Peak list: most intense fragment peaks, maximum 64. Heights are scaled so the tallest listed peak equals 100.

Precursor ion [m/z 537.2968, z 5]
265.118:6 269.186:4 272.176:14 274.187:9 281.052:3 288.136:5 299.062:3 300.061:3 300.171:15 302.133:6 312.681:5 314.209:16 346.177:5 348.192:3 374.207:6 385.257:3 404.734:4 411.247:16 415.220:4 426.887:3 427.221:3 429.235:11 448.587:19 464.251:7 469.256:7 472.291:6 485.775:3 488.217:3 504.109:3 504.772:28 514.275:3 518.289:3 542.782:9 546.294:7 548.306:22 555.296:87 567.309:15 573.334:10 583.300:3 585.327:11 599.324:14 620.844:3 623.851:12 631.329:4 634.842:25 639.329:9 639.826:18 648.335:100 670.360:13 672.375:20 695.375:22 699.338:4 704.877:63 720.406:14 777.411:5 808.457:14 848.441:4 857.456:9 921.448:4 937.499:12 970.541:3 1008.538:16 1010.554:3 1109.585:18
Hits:
1. YTVKPGPHFGLAAPLYLHFTSPIR, 99%
Calculated mass: 2681.4482 Da
Precursor error: -0.2 ppm
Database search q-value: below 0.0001
Stretches of unproven order: Y1-T2, V3-F9, P22-R24
Peak identities:
- 634.842: b12(2+)
- 672.375: y11(2+)
- 448.587: y11(3+)
- 567.309: y9(2+)
- 599.324: b11(2+)
- 720.406: y6
- 670.360: b13(2+)
- 623.851: y10(2+)
- 429.235: y7(2+)
- 573.334: y5
- 542.782: b10(2+)
- 857.456: y7
- 472.291: y4
- 265.118: b2
- 374.207: internal-PLY
- 346.177: b3-H2O
- 848.441: b16-NH3(2+)
- 1010.554: y18-NH3(2+)
- 970.541: y8
- 385.257: y3
- 485.775: y8(2+)
- 514.275: b9(2+)
Likely co-fragmented peptide: SLLWTAELFHHVR (3+, m/z 536.96): y2 274.187, b3 314.209, y3 411.247, y4 548.306, y5 695.375, y6 808.457, y7 937.499, y8 1008.538, y9 1109.585

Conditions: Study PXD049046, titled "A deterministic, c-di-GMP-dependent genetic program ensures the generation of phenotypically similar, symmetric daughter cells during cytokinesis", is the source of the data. Species of origin: Myxococcus xanthus. The study asks how the diguanylate cyclase DmxA is recruited to the cell division site in Myxococcus xanthus and how its cytokinesis-timed c-di-GMP burst yields phenotypically similar daughter cells. Proximity labelling with miniTurbo-tagged baits (DmxA, FtsK) versus an sfGFP-miniTurbo control was used in cephalexin-treated cells to find divisome partners. Sample details: material: cells; treatment: biotin 100 µM and cephalexin 35 µg/ml; time: 4 h; medium: 1% CTT liquid medium; extract: streptavidin enrichment of biotinylated proteins, on-bead tryptic digest. For digestion, trypsin was used. MS/MS on Orbitrap Exploris 480, fragmentation by HCD.